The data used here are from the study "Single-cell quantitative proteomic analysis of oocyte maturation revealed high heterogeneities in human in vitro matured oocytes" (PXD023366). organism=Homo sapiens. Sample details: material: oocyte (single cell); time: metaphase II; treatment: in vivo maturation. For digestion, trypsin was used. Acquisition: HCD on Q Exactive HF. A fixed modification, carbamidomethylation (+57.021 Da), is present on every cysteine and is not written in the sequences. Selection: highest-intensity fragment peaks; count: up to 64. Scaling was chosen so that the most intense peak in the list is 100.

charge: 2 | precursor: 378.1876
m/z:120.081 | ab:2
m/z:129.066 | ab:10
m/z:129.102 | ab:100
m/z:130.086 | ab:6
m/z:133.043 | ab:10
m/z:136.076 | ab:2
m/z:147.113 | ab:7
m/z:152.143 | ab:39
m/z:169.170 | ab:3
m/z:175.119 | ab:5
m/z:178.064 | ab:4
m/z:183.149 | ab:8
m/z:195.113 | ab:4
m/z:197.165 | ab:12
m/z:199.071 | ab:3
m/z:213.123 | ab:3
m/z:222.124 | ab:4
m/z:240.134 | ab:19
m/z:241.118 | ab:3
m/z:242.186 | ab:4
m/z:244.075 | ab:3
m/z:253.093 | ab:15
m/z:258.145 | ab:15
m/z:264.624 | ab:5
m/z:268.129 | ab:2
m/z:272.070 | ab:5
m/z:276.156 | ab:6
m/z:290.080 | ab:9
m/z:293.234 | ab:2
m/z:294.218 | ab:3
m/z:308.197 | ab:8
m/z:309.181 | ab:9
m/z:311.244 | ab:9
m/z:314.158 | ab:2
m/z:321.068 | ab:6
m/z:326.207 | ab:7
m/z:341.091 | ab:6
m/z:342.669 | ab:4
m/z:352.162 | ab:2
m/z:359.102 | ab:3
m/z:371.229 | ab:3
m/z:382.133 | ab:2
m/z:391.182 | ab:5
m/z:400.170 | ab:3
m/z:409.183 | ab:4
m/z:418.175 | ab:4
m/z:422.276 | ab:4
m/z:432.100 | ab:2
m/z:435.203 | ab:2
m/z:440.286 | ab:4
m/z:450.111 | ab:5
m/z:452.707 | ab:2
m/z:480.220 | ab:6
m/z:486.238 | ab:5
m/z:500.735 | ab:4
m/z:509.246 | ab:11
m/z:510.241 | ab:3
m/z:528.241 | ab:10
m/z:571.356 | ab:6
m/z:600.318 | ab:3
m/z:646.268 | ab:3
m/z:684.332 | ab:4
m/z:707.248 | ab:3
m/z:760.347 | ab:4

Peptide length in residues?
Number of residues: 7.

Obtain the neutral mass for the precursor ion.
754.361 Da, which is the difference m/z − 1.00728 multiplied by 2.

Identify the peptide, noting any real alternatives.
* AGVHDEK (0.99)

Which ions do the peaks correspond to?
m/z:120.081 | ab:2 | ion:none
m/z:129.066 | ab:10 | ion:b2
m/z:129.102 | ab:100 | ion:y1-H2O
m/z:130.086 | ab:6 | ion:y1-NH3
m/z:133.043 | ab:10 | ion:none
m/z:136.076 | ab:2 | ion:none
m/z:147.113 | ab:7 | ion:y1
m/z:152.143 | ab:39 | ion:none
m/z:169.170 | ab:3 | ion:none
m/z:175.119 | ab:5 | ion:none
m/z:178.064 | ab:4 | ion:none
m/z:183.149 | ab:8 | ion:none
m/z:195.113 | ab:4 | ion:none
m/z:197.165 | ab:12 | ion:none
m/z:199.071 | ab:3 | ion:none
m/z:213.123 | ab:3 | ion:none
m/z:222.124 | ab:4 | ion:none
m/z:240.134 | ab:19 | ion:none
m/z:241.118 | ab:3 | ion:none
m/z:242.186 | ab:4 | ion:none
m/z:244.075 | ab:3 | ion:none
m/z:253.093 | ab:15 | ion:none
m/z:258.145 | ab:15 | ion:y2-H2O
m/z:264.624 | ab:5 | ion:y4²⁺
m/z:268.129 | ab:2 | ion:none
m/z:272.070 | ab:5 | ion:none
m/z:276.156 | ab:6 | ion:y2
m/z:290.080 | ab:9 | ion:none
m/z:293.234 | ab:2 | ion:none
m/z:294.218 | ab:3 | ion:none
m/z:308.197 | ab:8 | ion:none
m/z:309.181 | ab:9 | ion:none
m/z:311.244 | ab:9 | ion:none
m/z:314.158 | ab:2 | ion:y5²⁺
m/z:321.068 | ab:6 | ion:none
m/z:326.207 | ab:7 | ion:none
m/z:341.091 | ab:6 | ion:none
m/z:342.669 | ab:4 | ion:y6²⁺
m/z:352.162 | ab:2 | ion:none
m/z:359.102 | ab:3 | ion:none
m/z:371.229 | ab:3 | ion:none
m/z:382.133 | ab:2 | ion:none
m/z:391.182 | ab:5 | ion:y3
m/z:400.170 | ab:3 | ion:none
m/z:409.183 | ab:4 | ion:none
m/z:418.175 | ab:4 | ion:none
m/z:422.276 | ab:4 | ion:none
m/z:432.100 | ab:2 | ion:none
m/z:435.203 | ab:2 | ion:none
m/z:440.286 | ab:4 | ion:none
m/z:450.111 | ab:5 | ion:none
m/z:452.707 | ab:2 | ion:none
m/z:480.220 | ab:6 | ion:b5
m/z:486.238 | ab:5 | ion:none
m/z:500.735 | ab:4 | ion:none
m/z:509.246 | ab:11 | ion:none
m/z:510.241 | ab:3 | ion:none
m/z:528.241 | ab:10 | ion:y4
m/z:571.356 | ab:6 | ion:none
m/z:600.318 | ab:3 | ion:none
m/z:646.268 | ab:3 | ion:none
m/z:684.332 | ab:4 | ion:y6
m/z:707.248 | ab:3 | ion:none
m/z:760.347 | ab:4 | ion:none

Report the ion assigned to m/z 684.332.
The signal at m/z 684.332 corresponds to y6, namely the last 6 residues (GVHDEK), charge 1+.